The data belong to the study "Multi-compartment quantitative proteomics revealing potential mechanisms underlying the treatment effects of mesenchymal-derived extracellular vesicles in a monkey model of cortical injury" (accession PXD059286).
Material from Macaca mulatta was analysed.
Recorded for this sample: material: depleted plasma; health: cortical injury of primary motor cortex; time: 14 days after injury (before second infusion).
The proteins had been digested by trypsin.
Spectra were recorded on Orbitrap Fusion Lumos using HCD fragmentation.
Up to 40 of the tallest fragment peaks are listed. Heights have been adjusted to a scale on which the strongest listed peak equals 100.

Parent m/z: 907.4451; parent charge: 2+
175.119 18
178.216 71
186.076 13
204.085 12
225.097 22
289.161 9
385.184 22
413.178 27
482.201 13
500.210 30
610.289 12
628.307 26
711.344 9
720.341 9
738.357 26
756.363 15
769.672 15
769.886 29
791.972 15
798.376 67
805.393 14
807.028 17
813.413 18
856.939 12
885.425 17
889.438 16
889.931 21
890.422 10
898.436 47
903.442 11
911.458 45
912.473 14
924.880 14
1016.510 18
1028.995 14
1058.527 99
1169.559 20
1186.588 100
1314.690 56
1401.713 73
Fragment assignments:
y1 +R 175.119
y2 +N 289.161
y6 711.344
y7 +S 798.376
y8 +I 911.458
y9 +F 1058.527
y10 +Q 1186.588
y11 +K 1314.690
y12 +S 1401.713
y13²⁺ +H 769.886
y14²⁺ +S 813.413
b4 413.178
b5 +S 500.210
b6 +K 628.307
b7 +Q 756.363
b8 +F 903.442
b9 +I 1016.510
y10-NH3 1169.559
b5-H2O 482.201
b6-H2O 610.289
b7-H2O 738.357
b8-H2O 885.425
a4 385.184
p-H2O²⁺ 898.436
int(SH) 225.097
Leading candidate: TSSHSKQFISSTAYNR
Certainty: secure
Mods: none
Chemical formula: C77H120N24O27
Bonds covered: 11 of 15
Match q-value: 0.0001